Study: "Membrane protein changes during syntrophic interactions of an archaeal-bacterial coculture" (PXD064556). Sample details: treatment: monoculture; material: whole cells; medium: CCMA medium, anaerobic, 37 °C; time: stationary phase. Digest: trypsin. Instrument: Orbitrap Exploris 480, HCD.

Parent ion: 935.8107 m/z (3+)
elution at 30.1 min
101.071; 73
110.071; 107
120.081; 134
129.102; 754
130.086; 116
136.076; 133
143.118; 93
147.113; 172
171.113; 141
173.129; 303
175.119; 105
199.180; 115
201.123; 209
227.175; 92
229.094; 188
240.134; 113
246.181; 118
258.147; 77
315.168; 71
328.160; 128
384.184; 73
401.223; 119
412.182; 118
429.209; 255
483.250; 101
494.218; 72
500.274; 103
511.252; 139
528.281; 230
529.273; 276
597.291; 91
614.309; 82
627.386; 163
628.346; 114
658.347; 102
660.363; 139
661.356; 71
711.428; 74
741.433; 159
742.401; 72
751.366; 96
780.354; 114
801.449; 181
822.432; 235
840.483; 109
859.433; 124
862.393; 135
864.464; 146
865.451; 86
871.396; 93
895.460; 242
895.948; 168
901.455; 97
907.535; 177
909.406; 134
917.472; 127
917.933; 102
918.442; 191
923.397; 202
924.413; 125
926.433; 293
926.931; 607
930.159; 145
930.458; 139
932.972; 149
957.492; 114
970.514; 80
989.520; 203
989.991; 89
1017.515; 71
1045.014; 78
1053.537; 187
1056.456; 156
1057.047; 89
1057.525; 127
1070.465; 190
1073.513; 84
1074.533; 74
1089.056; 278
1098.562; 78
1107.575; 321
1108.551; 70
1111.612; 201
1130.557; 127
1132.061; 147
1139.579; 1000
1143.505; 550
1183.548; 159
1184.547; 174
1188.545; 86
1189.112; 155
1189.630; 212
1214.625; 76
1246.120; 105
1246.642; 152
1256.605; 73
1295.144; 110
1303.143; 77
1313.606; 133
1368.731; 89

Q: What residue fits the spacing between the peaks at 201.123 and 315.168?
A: Spacing 114.045 -> asparagine (N), residue mass 114.043.

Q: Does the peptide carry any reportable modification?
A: Yes, it bears oxidation on M10.

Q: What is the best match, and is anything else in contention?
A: SLNNVTAQLM(+15.99)AYDEKGDVVLVSAHSK (0.99)

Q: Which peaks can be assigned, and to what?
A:
* 101.071 = immonium Q
* 110.071 = immonium H
* 129.102 = y1-H2O
* 130.086 = y1-NH3
* 136.076 = immonium Y
* 147.113 = y1
* 173.129 = a2
* 201.123 = b2
* 240.134 = internal VSA-H2O
* 258.147 = internal VSA
* 315.168 = b3
* 412.182 = b4-NH3
* 429.209 = b4
* 511.252 = b5-NH3
* 528.281 = b5
* 529.273 = y5
* 628.346 = y6
* 741.433 = y7
* 742.401 = y14++
* 840.483 = y8
* 859.433 = y16++
* 932.972 = y17++
* 989.520 = y18++
* 1045.014 = y19-NH3++
* 1053.537 = y19++
* 1057.047 = y20-CH4SO++
* 1089.056 = y20++
* 1107.575 = y21-CH4SO++
* 1111.612 = y11
* 1130.557 = b21-NH3++
* 1139.579 = y21++
* 1189.112 = y22++
* 1246.120 = y23++
* 1303.143 = y24++
* 1368.731 = y13
Another precursor seems to contribute: ILSENGISFESSMEGAAK (2+, m/z 935.45): b2 227.175, y8 780.354, y9 909.406, y11 1143.505, y13 1313.606